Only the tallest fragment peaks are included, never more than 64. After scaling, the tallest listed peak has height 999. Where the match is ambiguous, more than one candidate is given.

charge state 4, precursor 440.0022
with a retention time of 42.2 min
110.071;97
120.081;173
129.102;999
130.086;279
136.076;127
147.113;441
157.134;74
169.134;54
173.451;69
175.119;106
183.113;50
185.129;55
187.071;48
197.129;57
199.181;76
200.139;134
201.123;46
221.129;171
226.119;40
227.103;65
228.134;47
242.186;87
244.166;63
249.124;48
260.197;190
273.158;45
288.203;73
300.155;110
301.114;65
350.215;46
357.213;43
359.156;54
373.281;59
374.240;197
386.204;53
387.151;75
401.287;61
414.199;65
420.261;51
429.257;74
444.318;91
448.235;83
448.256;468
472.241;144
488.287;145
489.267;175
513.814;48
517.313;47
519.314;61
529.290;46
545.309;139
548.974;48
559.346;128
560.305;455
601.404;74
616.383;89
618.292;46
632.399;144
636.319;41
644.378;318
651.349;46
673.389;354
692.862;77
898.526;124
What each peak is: 147.113 -> y1+, 260.197 -> y2+, 373.281 -> y3+, 444.318 -> y4+, 559.346 -> y5+, 898.526 -> y8+, 513.814 -> y9++, 429.257 -> y11+++, 242.186 -> b2+, 357.213 -> b3+, 472.241 -> b4+, 692.862 -> b12++, 129.102 -> y1-H2O+, 130.086 -> y1-NH3+, 300.155 -> int IDA, 359.156 -> int KDD
ID: LKDDMKKPEIDALIK (confidence 0.99)
Modified residues: none
Elemental formula: C78H137N19O24S
Calculated mass: 1755.9805 Da
Error: -0.4 ppm
Matched intensity: 37%
Protein's organism: Sulfurospirillum multivorans
Neutral mass: 1755.980 Da
Likely interfering peptide: KYGVPVIADGGIK, charge 3, m/z 439.59; its peaks: 374.240 -> y4+, 448.256 -> b4+, 489.267 -> y5+, 545.309 -> b5+, 560.305 -> y6+, 644.378 -> b6+, 673.389 -> y7+

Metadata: Organisms in this study: Sulfurospirillum multivorans and Sulfurospirillum cavolei NBRC 109482. Conditions of this sample: material: cells; extract: crude extract, short SDS gel cleanup. Enzyme used for proteolysis: trypsin. Peptides were fragmented with HCD and the spectra were recorded on Orbitrap Fusion.